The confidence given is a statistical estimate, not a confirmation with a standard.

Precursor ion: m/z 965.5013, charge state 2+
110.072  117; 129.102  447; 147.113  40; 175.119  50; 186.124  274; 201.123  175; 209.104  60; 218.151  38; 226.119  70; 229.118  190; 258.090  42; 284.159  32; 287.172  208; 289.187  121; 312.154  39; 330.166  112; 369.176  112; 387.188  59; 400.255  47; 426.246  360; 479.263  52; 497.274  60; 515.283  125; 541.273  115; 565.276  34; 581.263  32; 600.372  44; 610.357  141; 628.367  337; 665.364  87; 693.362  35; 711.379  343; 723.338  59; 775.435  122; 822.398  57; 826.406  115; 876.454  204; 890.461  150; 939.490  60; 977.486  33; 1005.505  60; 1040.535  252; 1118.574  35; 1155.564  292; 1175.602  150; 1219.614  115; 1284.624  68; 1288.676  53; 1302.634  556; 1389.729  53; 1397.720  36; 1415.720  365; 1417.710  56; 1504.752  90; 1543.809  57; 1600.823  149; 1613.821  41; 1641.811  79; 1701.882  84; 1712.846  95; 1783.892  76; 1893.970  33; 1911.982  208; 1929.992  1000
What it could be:
1) DLTGKLFDTLDGLDHAAK | almost certain
Theoretical neutral mass: 1928.9844 Da
Mass error: +1.9 ppm
Species: Brachypodium distachyon
Observed mass: 1928.988 Da
Stretches of unproven order: D1-L2, G12-L13
Peak annotations:
110.072  imm H
129.102  y1-H2O
147.113  y1
186.124  internal GK
201.123  a2
209.104  internal HA
218.151  y2
229.118  b2
287.172  internal TGK
289.187  y3
312.154  b3-H2O
330.166  b3
369.176  b4-H2O
387.188  b4
400.255  internal LTGK
426.246  y4
497.274  b5-H2O
515.283  b5
541.273  y5
600.372  a6
610.357  b6-H2O
628.367  b6
693.362  y7-H2O
711.379  y7
775.435  b7
826.406  y8
890.461  b8
939.490  y9
1040.535  y10
1155.564  y11
1219.614  b11
1284.624  y12-H2O
1302.634  y12
1389.729  b13
1415.720  y13
1504.752  b14
1543.809  y14
1600.823  y15
1613.821  a15
1641.811  b15
1701.882  y16
1712.846  b16
1783.892  b17
1929.992  prec

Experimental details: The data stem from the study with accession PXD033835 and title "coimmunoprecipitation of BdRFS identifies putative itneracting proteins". The biological material was derived from Brachypodium distachyon. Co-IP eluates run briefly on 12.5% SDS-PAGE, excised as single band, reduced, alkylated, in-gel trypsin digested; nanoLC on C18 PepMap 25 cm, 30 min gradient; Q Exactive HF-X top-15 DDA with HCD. Experimental condition: material: leaf; health: healthy; extract: co-immunoprecipitation eluate, in-gel trypsin digest. Proteolysis was carried out with trypsin. Processing: isotope clusters collapsed and converted to charge 1; other peaks left as measured.